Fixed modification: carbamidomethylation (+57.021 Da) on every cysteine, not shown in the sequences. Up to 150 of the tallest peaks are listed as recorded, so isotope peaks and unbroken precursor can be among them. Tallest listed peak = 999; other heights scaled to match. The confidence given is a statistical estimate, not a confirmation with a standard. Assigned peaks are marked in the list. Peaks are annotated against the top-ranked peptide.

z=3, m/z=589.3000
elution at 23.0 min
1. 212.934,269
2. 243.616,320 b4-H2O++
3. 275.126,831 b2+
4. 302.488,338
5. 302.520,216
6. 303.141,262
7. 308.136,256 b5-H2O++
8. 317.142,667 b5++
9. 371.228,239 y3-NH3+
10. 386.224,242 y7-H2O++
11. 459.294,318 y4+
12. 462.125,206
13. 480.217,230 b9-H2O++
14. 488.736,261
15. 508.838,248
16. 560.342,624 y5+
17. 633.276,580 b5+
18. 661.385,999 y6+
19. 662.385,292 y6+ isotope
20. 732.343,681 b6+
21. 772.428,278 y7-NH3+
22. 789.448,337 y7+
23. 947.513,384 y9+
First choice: HHQTEVSGTQTTAQLK, secure, 99%
Molecular formula: C73H120N24O27; Mass error: +1.5 ppm; Intensity explained: 80%; Bond coverage: 8 of 15; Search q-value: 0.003; Organism: Homo sapiens; Neutral mass: 1764.878 Da; Order not shown by the fragments: Q3-E5, G8-T9, A13-K16

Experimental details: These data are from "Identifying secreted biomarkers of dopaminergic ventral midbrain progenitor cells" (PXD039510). The sample under study is from Homo sapiens. Recorded for this sample: method: label-free LC-MS/MS, Q Exactive HF-X. The protein sample was treated with trypsin for digestion. Fragmentation mode: HCD.